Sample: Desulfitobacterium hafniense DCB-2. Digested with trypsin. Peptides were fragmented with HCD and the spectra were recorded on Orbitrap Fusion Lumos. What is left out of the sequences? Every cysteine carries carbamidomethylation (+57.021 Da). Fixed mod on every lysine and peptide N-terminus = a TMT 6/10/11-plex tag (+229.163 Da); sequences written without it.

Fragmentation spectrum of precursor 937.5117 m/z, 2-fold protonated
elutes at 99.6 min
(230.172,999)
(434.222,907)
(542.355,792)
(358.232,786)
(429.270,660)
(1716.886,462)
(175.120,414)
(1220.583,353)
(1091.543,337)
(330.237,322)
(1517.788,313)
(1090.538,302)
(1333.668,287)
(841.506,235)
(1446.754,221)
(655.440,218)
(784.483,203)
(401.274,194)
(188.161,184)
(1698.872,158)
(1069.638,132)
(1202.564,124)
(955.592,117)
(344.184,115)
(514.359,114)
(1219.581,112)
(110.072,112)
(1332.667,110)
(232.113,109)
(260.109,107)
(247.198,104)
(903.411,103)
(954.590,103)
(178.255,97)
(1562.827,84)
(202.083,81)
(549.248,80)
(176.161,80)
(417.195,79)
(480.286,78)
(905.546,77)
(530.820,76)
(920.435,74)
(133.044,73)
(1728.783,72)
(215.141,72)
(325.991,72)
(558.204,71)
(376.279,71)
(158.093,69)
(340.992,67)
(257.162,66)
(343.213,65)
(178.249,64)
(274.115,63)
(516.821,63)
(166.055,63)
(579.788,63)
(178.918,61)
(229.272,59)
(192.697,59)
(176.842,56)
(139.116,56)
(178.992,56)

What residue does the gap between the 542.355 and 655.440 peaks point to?
The peaks are 113.085 apart, matching leucine or isoleucine (L/I) with residue mass 113.084.

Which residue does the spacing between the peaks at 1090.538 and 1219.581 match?
Measured gap 129.043 versus residue mass 129.043: a match to glutamate (E).

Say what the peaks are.
175.12: y1
434.22: y3
549.25: y4
920.44: y8
1090.54: y10
1219.58: y11
1332.67: y12
358.23: b1
429.27: b2
542.36: b3
655.44: b4
784.48: b5
841.51: b6
954.59: b7
158.09: y1-NH3
257.16: y2-NH3
417.20: y3-NH3
903.41: y8-NH3
1202.56: y11-NH3
330.24: a1
401.27: a2
514.36: a3
202.08: internal NS
232.11: internal CV-CO
260.11: internal CV
133.04: imm(C(cam))
230.17: tag ion
955.59: b7 isotope
1091.54: y10 isotope

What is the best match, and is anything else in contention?
QALIEGINSVADCVR
Certainty: firm
Competing matches: n/a